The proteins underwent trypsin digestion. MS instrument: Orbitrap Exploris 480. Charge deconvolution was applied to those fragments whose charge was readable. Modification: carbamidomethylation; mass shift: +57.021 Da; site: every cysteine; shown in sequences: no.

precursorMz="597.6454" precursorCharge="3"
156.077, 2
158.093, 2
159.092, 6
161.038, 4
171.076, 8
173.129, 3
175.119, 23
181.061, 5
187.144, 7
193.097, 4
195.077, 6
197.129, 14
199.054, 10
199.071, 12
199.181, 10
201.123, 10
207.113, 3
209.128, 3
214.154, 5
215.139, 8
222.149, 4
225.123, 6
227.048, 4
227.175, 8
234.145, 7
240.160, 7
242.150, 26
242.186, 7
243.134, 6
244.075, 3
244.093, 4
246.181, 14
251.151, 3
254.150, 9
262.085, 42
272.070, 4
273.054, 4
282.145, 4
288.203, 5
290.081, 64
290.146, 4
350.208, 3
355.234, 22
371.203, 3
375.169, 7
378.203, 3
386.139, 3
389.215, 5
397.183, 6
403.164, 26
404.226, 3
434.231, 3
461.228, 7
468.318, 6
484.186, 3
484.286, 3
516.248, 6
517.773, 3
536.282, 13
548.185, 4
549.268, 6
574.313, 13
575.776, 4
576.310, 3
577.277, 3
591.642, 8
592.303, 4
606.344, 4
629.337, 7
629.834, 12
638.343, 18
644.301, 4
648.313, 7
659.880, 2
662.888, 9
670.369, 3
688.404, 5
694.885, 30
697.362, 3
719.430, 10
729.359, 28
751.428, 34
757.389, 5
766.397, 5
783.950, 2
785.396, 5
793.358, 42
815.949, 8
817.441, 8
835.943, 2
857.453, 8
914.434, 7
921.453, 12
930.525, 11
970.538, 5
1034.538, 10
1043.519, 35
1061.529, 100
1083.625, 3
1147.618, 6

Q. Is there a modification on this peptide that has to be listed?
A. Yes. On the peptide: oxidation on M10 and methylation on E12.

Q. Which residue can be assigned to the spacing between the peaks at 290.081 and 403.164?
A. Observed 113.083, residue mass 113.084, matched to leucine or isoleucine (L/I).

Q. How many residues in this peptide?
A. 14 residues.

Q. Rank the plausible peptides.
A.
  CEILQLLKPM[Oxidation]CE[Methyl]VK (85%)

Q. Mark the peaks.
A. b2 (290.081); y6 (793.358); a2 (262.085); y12++ (751.428); y11++ (694.885); y6-CH4SO (729.359); b3 (403.164); internal ILQ (355.234); y10++ (638.343); y2 (246.181); y9++ (574.313); y10-NH3++ (629.834); y7 (921.453); y8 (1034.538); y12-CH4SO++ (719.430); y11-CH4SO++ (662.888); y7-CH4SO (857.453); precursor-H2O+++ (591.642); y13++ (815.949); a3 (375.169); y10-H2O++ (629.337); y7++ (461.228); internal ILQL (468.318); b4 (516.248); y6++ (397.183); y4 (549.268); y9 (1147.618); b6 (757.389); y8-CH4SO (970.538); b2-H2O (272.070); b5 (644.301); internal PM[Oxidation]CE[Methyl] (548.185); y10-CH4SO++ (606.344); y8++ (517.773); y9-CH4SO (1083.625); precursor-CH4SO+++ (576.310); y13-CH4SO++ (783.950)

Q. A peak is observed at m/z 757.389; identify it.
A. The annotation at m/z 757.389 is b6, which stands for the first 6 residues (CEILQL), charge 1+.

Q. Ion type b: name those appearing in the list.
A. b2, b3, b4, b5 and b6.

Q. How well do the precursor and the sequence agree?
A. The mass error is +0.2 ppm, as the calculated m/z is 597.6453.

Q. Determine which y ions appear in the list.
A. y2, y4, y6, y7, y8, y9, y10, y11, y12 and y13.